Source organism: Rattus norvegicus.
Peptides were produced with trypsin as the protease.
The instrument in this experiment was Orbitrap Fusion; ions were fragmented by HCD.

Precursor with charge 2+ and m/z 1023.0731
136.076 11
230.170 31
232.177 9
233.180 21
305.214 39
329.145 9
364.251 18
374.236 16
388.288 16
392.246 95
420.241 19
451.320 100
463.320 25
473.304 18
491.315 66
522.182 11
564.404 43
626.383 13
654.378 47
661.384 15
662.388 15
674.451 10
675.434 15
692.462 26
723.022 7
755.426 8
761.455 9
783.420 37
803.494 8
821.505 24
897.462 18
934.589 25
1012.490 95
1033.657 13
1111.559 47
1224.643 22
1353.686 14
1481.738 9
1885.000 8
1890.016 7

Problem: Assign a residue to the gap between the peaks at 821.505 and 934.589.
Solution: Spacing 113.084 -> leucine or isoleucine (L/I), residue mass 113.084.

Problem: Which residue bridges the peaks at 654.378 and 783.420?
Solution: The peaks are 129.042 apart, matching glutamate (E) with residue mass 129.043.

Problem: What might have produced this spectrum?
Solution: [+304.2071]-SVYENDVLEQLK[+304.2071] [secure, 99%]

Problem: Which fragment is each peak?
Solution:
mz,ion
136.08,immonium Y
305.21,intact tag
329.15,internal-NDV
364.25,a1+
392.25,b1+
451.32,y1+
463.32,a2+
473.30,b2-H2O+
491.32,b2+
522.18,internal-YEND
564.40,y2+
626.38,a3+
654.38,b3+
674.45,y3-H2O+
675.43,y3-NH3+
692.46,y3+
755.43,a4+
783.42,b4+
803.49,y4-H2O+
821.51,y4+
897.46,b5+
934.59,y5+
1012.49,b6+
1033.66,y6+
1111.56,b7+
1224.64,b8+
1353.69,b9+
1481.74,b10+

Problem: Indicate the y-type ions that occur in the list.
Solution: y1, y2, y3, y4, y5 and y6.

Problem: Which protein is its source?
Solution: Regulation of nuclear pre-mRNA domain-containing protein 1A (RGD1307374_predicted, A6J2K6), residues 220 to 231.